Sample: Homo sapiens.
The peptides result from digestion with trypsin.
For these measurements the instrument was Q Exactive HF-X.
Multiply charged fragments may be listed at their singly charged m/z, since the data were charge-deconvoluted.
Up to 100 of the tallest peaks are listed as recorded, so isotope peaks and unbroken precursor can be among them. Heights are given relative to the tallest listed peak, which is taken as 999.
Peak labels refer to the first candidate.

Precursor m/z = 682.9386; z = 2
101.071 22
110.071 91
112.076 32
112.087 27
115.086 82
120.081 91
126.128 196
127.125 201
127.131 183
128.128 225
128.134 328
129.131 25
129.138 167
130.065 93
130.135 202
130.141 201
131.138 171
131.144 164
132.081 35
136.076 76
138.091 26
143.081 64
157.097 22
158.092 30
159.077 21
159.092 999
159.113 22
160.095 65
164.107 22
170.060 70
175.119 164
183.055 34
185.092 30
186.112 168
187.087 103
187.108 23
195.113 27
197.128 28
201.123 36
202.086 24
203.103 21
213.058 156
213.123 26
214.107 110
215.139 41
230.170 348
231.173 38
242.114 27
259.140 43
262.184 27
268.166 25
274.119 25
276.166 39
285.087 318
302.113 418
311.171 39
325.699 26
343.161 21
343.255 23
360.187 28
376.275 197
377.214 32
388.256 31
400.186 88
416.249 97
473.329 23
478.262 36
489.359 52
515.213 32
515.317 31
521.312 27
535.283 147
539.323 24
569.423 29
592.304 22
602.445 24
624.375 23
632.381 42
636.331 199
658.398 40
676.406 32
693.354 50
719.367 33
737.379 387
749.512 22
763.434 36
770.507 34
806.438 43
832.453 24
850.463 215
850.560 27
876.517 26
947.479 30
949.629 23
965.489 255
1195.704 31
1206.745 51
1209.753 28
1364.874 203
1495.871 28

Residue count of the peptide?
The peptide is 7 residues long.

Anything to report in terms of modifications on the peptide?
Yes; a TMT 6/10/11-plex tag on the N-terminus and a TMT 6/10/11-plex tag on K7.

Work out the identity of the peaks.
120.081: immonium F; 126.128: tag reporter; 127.125: tag reporter; 127.131: tag reporter; 128.128: tag reporter; 128.134: tag reporter; 129.131: tag reporter; 129.138: tag reporter; 130.135: tag reporter; 130.141: tag reporter; 131.138: tag reporter; 131.144: tag reporter; 159.092: immonium W; 160.095: immonium W isotope; 230.170: cleaved tag; 231.173: cleaved tag isotope; 376.275: y1; 388.256: a1; 416.249: b1; 489.359: y2; 515.317: b2; 602.445: y3; 749.512: y4; 763.434: b4; 850.560: y5; 876.517: b5; 949.629: y6; 1364.874: p

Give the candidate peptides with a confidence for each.
* [TMT6plex]-WVTFLLK[TMT6plex]: high, 99%